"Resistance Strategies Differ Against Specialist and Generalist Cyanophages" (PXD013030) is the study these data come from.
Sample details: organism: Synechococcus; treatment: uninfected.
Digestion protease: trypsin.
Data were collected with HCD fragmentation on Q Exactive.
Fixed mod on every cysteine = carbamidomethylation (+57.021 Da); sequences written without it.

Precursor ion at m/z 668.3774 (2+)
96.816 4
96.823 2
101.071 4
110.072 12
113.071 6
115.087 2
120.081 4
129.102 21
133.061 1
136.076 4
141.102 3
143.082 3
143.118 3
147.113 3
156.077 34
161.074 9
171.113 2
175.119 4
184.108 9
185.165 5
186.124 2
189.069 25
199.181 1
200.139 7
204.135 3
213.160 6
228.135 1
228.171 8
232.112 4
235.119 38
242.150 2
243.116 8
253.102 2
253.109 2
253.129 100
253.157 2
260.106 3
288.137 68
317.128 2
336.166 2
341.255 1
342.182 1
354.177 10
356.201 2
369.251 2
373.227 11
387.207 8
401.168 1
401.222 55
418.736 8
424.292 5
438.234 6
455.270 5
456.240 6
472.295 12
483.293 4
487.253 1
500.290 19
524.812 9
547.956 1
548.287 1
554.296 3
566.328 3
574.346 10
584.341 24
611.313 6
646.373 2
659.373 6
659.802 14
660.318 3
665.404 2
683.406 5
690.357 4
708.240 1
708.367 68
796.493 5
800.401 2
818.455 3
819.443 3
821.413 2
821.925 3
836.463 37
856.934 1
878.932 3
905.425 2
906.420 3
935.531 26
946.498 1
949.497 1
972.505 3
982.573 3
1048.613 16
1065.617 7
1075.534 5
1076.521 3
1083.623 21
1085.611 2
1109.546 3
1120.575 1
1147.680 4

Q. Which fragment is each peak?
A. 156.077 y1 +H | 253.129 y2 +P | 354.177 y3 +T | 554.296 y5 +SI | 611.313 y6 +G | 708.367 y7 +P | 836.463 y8 +K | 418.736 y8^2 | 935.531 y9 +V | 1048.613 y10 +L | 524.812 y10^2 | 1147.680 y11 +V | 574.346 y11^2 | 189.069 b2 +GM | 288.137 b3 +V | 401.222 b4 +L | 500.290 b5 +V | 982.573 b10 | 1083.623 b11 +T | 235.119 y2-H2O | 336.166 y3-H2O | 690.357 y7-H2O | 818.455 y8-H2O | 819.443 y8-NH3 | 1065.617 b11-H2O | 161.074 a2 | 373.227 a4 | 472.295 a5 | 659.373 precursor-H2O^2 | 185.165 internal VL-CO | 213.160 internal VL | 228.171 internal VK | 341.255 internal LVK | 110.072 immonium H

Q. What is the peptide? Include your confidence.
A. GMVLVKPGSITPH
Reliability: very strong, 99%

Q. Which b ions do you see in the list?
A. b2, b3, b4, b5, b10 and b11.

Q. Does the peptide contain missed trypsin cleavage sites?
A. There are none.

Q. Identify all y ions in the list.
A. y1, y2, y3, y5, y6, y7, y8, y9, y10 and y11.